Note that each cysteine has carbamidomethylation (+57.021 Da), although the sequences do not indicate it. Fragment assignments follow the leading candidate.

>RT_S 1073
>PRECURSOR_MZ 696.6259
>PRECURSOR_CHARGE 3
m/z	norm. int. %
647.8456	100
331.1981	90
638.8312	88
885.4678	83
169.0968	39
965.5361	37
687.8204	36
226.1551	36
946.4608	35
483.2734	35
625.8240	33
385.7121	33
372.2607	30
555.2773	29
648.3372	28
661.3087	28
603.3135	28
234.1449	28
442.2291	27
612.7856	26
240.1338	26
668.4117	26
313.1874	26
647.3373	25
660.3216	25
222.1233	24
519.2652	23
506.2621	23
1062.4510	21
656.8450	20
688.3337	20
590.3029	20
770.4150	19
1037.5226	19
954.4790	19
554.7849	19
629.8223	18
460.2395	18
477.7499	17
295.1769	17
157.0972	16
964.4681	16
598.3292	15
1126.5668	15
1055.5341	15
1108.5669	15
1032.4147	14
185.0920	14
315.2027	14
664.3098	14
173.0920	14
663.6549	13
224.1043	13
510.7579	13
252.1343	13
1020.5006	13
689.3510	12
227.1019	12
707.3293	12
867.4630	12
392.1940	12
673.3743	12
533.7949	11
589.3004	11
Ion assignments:
- 315.2027: y3
- 668.4117: y6
- 965.5361: y9
- 483.2734: y9(2+)
- 533.7949: y10(2+)
- 598.3292: y11(2+)
- 173.0920: b2
- 689.3510: y13-18(2+)
Peptide matches: {"TAS(ph)EGS(ph)EAETPEAPKQPAK": "40%", "TAS(ph)EGSEAET(ph)PEAPKQPAK": "20%", "T(ph)AS(ph)EGSEAETPEAPKQPAK": "10%", "T(ph)ASEGS(ph)EAETPEAPKQPAK": "10%", "another sequence or form": "20%"}
Too few site-determining ions to place the modification firmly.
Measured neutral mass: 2086.856 Da

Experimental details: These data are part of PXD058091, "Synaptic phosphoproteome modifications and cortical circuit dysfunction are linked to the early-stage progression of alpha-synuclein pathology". Source organism: Mus musculus. The proteins were cleaved with trypsin. Instrument: Orbitrap Fusion Lumos, HCD.